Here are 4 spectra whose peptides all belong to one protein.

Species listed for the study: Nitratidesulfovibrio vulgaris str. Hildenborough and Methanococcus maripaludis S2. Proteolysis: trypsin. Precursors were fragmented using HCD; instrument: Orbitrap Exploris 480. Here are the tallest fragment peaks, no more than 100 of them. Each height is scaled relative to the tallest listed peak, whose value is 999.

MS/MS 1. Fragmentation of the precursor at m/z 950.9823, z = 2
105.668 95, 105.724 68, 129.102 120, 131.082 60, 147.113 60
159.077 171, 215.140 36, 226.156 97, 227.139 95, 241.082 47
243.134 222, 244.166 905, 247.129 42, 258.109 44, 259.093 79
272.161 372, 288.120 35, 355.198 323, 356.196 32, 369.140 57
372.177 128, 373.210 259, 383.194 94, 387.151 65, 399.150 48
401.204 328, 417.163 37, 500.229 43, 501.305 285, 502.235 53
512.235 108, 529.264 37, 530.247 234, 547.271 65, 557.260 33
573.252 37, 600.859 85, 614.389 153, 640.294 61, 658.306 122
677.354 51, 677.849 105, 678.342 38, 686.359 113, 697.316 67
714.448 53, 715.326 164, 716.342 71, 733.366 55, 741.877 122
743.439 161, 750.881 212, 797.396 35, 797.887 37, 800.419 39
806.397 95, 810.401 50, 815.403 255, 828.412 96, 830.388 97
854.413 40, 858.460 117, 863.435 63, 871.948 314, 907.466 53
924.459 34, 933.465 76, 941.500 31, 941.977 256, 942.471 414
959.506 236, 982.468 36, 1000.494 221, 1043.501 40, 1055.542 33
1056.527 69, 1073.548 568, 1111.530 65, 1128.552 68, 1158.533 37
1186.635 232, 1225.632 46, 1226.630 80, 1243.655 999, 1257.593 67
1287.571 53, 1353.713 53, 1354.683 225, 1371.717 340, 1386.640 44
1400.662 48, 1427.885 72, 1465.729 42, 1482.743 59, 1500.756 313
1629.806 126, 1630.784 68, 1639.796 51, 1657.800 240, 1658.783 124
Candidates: {"SALEEQGLNTDEIKEPK": "confident, 99%"}
Annotated peaks:
- y1-H2O+, 129.102
- a2+, 131.082
- y1+, 147.113
- b2+, 159.077
- internal LE-CO, 215.140
- y2-H2O+, 226.156
- y2-NH3+, 227.139
- internal EE-H2O, 241.082
- internal LE, 243.134
- y2+, 244.166
- internal EQ, 258.109
- internal EE, 259.093
- b3+, 272.161
- y3-H2O+, 355.198
- internal EEQ-H2O, 369.140
- internal LEE, 372.177
- y3+, 373.210
- b4-H2O+, 383.194
- internal EEQ, 387.151
- b4+, 401.204
- y4+, 501.305
- b5-H2O+, 512.235
- b5+, 530.247
- y5+, 614.389
- b6-H2O+, 640.294
- b6+, 658.306
- y12-H2O++, 677.354
- y12-NH3++, 677.849
- y12++, 686.359
- b7-H2O+, 697.316
- b7+, 715.326
- y13-H2O++, 741.877
- y6+, 743.439
- y13++, 750.881
- a8+, 800.419
- y14-H2O++, 806.397
- b8-H2O+, 810.401
- y14++, 815.403
- b8+, 828.412
- y7+, 858.460
- y15-NH3++, 863.435
- y15++, 871.948
- y16++, 907.466
- y8-H2O+, 941.500
- parent-H2O++, 941.977
- parent-H2O++ M+1, 942.471
- y8+, 959.506
- b10+, 1043.501
- y9-H2O+, 1055.542
- y9-NH3+, 1056.527
- y9+, 1073.548
- b11+, 1158.533
- y10+, 1186.635
- y11-NH3+, 1226.630
- y11+, 1243.655
- b12+, 1287.571
- y12-H2O+, 1353.713
- y12-NH3+, 1354.683
- y12+, 1371.717
- b13+, 1400.662
- y13-H2O+, 1482.743
- y13+, 1500.756
- y14+, 1629.806
- b15-H2O+, 1639.796
- b15+, 1657.800

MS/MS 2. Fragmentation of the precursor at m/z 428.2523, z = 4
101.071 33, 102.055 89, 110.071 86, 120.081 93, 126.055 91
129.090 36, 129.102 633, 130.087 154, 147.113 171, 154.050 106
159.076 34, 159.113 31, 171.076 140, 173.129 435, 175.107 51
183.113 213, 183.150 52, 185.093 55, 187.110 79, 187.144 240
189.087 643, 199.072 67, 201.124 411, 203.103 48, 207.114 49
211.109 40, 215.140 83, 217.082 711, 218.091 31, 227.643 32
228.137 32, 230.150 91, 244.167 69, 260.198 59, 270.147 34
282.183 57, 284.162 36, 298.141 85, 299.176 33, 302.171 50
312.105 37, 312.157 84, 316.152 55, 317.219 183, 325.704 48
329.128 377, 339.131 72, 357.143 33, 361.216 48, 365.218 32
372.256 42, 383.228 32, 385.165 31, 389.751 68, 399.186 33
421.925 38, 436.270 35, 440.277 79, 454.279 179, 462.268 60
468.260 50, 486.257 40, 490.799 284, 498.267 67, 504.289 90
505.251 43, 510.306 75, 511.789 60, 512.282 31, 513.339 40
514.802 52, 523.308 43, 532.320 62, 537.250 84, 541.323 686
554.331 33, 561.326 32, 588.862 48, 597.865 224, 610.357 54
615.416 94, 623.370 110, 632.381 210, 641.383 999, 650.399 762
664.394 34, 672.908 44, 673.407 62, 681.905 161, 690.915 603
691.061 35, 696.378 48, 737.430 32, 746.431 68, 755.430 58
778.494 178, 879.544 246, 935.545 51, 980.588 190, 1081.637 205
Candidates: {"ISEVSLTTTKPVHGLK": "confident, 99%"}
Annotated peaks:
- immonium E, 102.055
- immonium H, 110.071
- y1-H2O+, 129.102
- y1-NH3+, 130.087
- y1+, 147.113
- y3++, 159.113
- a2+, 173.129
- internal TT-CO, 175.107
- b2-H2O+, 183.113
- internal TT-H2O, 185.093
- internal VS, 187.110
- internal LT-CO, 187.144
- internal SE-CO, 189.087
- internal SE-H2O, 199.072
- b2+, 201.124
- internal TT, 203.103
- internal LT, 215.140
- internal SE, 217.082
- y4++, 227.643
- internal TK, 230.150
- y2+, 260.198
- internal SEV-H2O, 298.141
- a3+, 302.171
- b3-H2O+, 312.157
- internal SEV, 316.152
- y3+, 317.219
- y6++, 325.704
- y10+++, 361.216
- y7++, 389.751
- y4-H2O+, 436.270
- y8++, 440.277
- y4+, 454.279
- y9++, 490.799
- y10-H2O++, 532.320
- y10++, 541.323
- y11-H2O++, 588.862
- y11++, 597.865
- y12-H2O++, 632.381
- y12++, 641.383
- y6+, 650.399
- y13-H2O++, 681.905
- y13++, 690.915
- y14-H2O++, 746.431
- y14++, 755.430
- y7+, 778.494
- y8+, 879.544
- y9+, 980.588
- y10+, 1081.637

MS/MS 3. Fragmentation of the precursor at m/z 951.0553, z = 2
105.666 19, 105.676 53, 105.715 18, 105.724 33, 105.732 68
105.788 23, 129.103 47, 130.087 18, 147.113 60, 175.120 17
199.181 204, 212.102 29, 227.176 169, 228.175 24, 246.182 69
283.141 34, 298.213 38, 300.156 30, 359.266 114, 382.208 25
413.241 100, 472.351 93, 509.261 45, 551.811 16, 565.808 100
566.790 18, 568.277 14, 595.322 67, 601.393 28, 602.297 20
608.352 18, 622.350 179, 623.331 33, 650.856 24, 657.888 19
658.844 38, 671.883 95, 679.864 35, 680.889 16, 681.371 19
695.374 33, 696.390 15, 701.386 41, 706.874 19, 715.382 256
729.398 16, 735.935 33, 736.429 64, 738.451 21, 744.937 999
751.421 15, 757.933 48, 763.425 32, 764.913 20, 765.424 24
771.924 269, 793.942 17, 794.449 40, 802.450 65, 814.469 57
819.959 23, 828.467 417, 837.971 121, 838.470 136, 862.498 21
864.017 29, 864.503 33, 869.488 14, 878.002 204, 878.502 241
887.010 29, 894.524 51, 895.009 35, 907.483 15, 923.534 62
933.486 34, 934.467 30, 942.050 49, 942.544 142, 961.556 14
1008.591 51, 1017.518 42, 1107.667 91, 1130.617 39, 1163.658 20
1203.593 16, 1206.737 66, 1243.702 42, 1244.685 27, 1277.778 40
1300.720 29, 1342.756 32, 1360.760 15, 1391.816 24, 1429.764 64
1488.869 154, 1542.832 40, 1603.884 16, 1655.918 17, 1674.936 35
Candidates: {"IIADPNAVVNRHEILVK": "confident, 99%"}
Annotated peaks:
- y1-H2O+, 129.103
- y1-NH3+, 130.087
- y1+, 147.113
- a2+, 199.181
- internal PN, 212.102
- b2+, 227.176
- y2+, 246.182
- internal PNA, 283.141
- b3+, 298.213
- internal IAD, 300.156
- y3+, 359.266
- internal PNAV, 382.208
- b4+, 413.241
- y4+, 472.351
- internal PNAVVN, 595.322
- y5+, 601.393
- b12++, 650.856
- b7+, 695.374
- b13-NH3++, 706.874
- b13++, 715.382
- y13-H2O++, 735.935
- y13-NH3++, 736.429
- y6+, 738.451
- y13++, 744.937
- b14++, 771.924
- y14-NH3++, 793.942
- b8+, 794.449
- y14++, 802.450
- b15-NH3++, 819.959
- b15++, 828.467
- y15++, 837.971
- y15++ M+1, 838.470
- b16-NH3++, 869.488
- b16++, 878.002
- b16++ M+1, 878.502
- parent-H2O++, 942.050
- parent-NH3++, 942.544
- y8+, 1008.591
- y9+, 1107.667
- b11+, 1163.658
- y10+, 1206.737
- y11+, 1277.778
- b12+, 1300.720
- y12+, 1391.816
- b13+, 1429.764
- y13+, 1488.869
- b14+, 1542.832
- y14+, 1603.884
- b15+, 1655.918
- y15+, 1674.936

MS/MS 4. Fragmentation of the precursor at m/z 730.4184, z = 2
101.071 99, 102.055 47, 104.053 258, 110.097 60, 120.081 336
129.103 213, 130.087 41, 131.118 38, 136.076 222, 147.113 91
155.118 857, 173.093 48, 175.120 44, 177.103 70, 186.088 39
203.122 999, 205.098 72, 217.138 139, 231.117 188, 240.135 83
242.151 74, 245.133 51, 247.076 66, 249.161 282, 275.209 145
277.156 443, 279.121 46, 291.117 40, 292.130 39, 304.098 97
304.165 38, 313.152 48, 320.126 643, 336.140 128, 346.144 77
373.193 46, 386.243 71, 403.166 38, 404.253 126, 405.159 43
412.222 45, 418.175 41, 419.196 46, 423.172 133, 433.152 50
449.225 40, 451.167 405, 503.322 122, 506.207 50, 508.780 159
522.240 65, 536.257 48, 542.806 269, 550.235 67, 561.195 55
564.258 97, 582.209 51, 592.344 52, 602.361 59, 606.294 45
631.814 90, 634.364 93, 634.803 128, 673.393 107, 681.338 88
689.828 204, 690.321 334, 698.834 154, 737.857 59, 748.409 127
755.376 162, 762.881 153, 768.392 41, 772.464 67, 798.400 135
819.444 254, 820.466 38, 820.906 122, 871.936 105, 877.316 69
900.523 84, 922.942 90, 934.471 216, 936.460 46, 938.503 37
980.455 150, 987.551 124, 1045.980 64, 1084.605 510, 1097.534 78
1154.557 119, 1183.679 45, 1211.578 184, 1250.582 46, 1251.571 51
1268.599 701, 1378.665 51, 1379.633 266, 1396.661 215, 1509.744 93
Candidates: {"IYVPSGAVAGIDAVK": "confident, 99%"}
Annotated peaks:
- y1-H2O+, 129.103
- y1-NH3+, 130.087
- immonium Y, 136.076
- y1+, 147.113
- a2+, 249.161
- b2+, 277.156
- y12++, 542.806
- y13++, 592.344
- y6+, 602.361
- y7+, 673.393
- y8+, 772.464
- y10+, 900.523
- y11+, 987.551
- y12+, 1084.605
- y13+, 1183.679
Likely co-fragmented peptide: VMDGFMIQGGGYDANMVEKK (3+, m/z 730.68): b2+ 231.117, y2+ 275.209, b3+ 346.144, b4+ 403.166, y3+ 404.253, y4+ 503.322, b5+ 550.235, y5+ 634.364, y6+ 748.409, y7+ 819.444, y8+ 934.471, y9+ 1097.534, y10+ 1154.557, y11+ 1211.578, y12+ 1268.599, y13+ 1396.661, y14+ 1509.744

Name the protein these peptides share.
L-aspartate dehydrogenase (nadX, Q6LZ92, Methanococcus maripaludis).

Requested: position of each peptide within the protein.
IYVPSGAVAGIDAVK (118-132), ISEVSLTTTKPVHGLK (139-154), SALEEQGLNTDEIKEPK (155-171), IIADPNAVVNRHEILVK (207-223).

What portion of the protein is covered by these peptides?
Of 267 residues, they cover 65 (24%).